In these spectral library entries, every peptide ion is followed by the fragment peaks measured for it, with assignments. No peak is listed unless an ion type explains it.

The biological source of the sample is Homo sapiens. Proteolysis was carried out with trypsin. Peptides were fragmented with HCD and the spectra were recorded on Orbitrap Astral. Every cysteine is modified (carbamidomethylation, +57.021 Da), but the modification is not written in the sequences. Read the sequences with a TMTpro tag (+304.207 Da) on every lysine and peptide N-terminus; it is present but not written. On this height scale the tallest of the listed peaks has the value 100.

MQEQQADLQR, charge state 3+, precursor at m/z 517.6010
112.086 ... 5 Imm-R-NH3
158.092 ... 4 y1-NH3
175.119 ... 33 y1
240.097 ... 26 int(QE-H2O)
242.149 ... 5 int(LQ)
258.109 ... 6 int(QE)
286.150 ... 10 y2-NH3
303.178 ... 11 y2
305.214 ... 16 cleaved tag
399.233 ... 7 y3-NH3
408.259 ... 23 a1
416.261 ... 58 y3
436.255 ... 100 b1
531.287 ... 42 y4
536.317 ... 8 a2
564.312 ... 63 b2
602.324 ... 63 y5
665.360 ... 9 a3
693.356 ... 38 b3
712.373 ... 6 y6-H2O
713.354 ... 16 y6-NH3
730.382 ... 42 y6
821.411 ... 10 b4
841.415 ... 11 y7-NH3
858.447 ... 10 y7
Assignment confidence: confident

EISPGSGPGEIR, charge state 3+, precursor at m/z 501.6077
145.060 ... 5 int(GS)
155.081 ... 26 int(PG)
175.119 ... 19 y1
224.102 ... 8 int(SPG-H2O)
242.112 ... 14 int(SPG)
284.123 ... 11 int(PGE)
286.162 ... 29 y5++
288.203 ... 32 y2
305.213 ... 7 cleaved tag
397.207 ... 5 int(PGEI)
406.260 ... 11 a1
417.244 ... 6 y3
426.220 ... 18 y9-H2O++
434.256 ... 92 b1
435.225 ... 29 y9++
474.264 ... 18 y4
519.345 ... 14 a2
547.339 ... 71 b2
554.296 ... 7 y5-NH3
571.318 ... 47 y5
606.379 ... 13 a3
611.314 ... 6 y6-NH3
616.360 ... 32 b3-H2O
628.339 ... 38 y6
634.373 ... 100 b3
697.361 ... 7 y7-H2O
715.372 ... 38 y7
754.381 ... 19 y8-H2O
772.392 ... 73 y8
851.433 ... 8 y9-H2O
869.443 ... 21 y9
Assignment confidence: confident

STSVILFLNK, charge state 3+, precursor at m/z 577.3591
120.081 ... 77 Imm-F
305.213 ... 43 cleaved tag
451.322 ... 31 y1
493.303 ... 37 b2
565.365 ... 44 y2
580.327 ... 34 b3
679.393 ... 100 b4
792.470 ... 88 b5
Assignment confidence: confident

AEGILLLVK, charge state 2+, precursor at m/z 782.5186
305.214 ... 55 cleaved tag
376.253 ... 27 b1
451.320 ... 97 y1
550.388 ... 48 y2
562.322 ... 46 b3
647.409 ... 34 a4
663.473 ... 36 y3
675.399 ... 100 b4
776.556 ... 43 y4
788.485 ... 92 b5
889.641 ... 22 y5
901.565 ... 83 b6
1014.649 ... 69 b7
1113.733 ... 15 b8
Assignment confidence: confident